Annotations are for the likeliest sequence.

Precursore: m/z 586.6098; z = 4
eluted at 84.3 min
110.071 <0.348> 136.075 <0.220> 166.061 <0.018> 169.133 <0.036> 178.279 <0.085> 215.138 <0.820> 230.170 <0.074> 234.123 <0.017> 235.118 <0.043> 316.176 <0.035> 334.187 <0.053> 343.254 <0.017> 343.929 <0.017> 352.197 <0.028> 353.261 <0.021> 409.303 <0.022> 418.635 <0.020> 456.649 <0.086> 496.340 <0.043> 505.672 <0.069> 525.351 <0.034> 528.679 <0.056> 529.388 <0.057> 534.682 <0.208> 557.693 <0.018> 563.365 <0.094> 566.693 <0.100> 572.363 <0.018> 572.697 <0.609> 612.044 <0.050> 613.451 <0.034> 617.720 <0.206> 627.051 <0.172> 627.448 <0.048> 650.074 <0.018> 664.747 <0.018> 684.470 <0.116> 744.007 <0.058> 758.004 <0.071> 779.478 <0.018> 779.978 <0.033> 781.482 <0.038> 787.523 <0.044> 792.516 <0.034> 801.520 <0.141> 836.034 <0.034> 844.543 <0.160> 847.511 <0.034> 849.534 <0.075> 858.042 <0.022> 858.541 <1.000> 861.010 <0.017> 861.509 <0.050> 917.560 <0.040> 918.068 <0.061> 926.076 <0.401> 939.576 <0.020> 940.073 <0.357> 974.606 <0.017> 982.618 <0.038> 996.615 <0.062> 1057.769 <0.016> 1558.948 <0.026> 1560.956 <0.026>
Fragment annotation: imm(H) (110.071); imm(Y) (136.075); y_2 (215.138); whole tag (230.170); HP internal (235.118); y_3-18 (334.187); b_1 (343.254); y_3 (352.197); b_3^3+ (353.261); b_5^3+ (418.635); b_6^3+ (456.649); b_7^3+ (505.672); b_3^2+ (529.388); b_8^3+ (534.682); b_9^3+ (572.697); b_10^3+ (627.051); b_5^2+ (627.448); b_11^3+ (664.747); b_6^2+ (684.470); b_7^2+ (758.004); b_8-18^2+ (792.516); b_8^2+ (801.520); b_9-18^2+ (849.534); b_9^2+ (858.541); b_10^2+ (940.073); b_11^2+ (996.615); b_3 (1057.769)
Hits:
1. (+229.16)-LK(+229.16)K(+229.16)PVNFSNYIHPV, very strong
Modified residues: a TMT 6/10/11-plex tag on the N-terminus, a TMT 6/10/11-plex tag on K2 and a TMT 6/10/11-plex tag on K3 | Theoretical neutral mass: 2342.4083 Da | Error: +0.8 ppm | Intensity explained: 70% | Bond coverage: 10 of 13 | Neutral mass: 2342.410 Da | Specificity: one end was not made by the enzyme | Order not shown by the fragments: P4-V5, P13-V14

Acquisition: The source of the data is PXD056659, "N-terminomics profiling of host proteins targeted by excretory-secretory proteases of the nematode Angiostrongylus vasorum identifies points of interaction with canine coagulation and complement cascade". Species in the dataset: Canis lupus familiaris and Angiostrongylus vasorum. Conditions of this sample: material: serum; health: healthy; tmt channels: Angiostrongylus vasorum ESP-treated and PBS control, 5 dogs each; extract: post-polymer N-terminal peptides (TAILS). Proteins were proteolysed with trypsin. These are HCD spectra acquired on Orbitrap Fusion Lumos.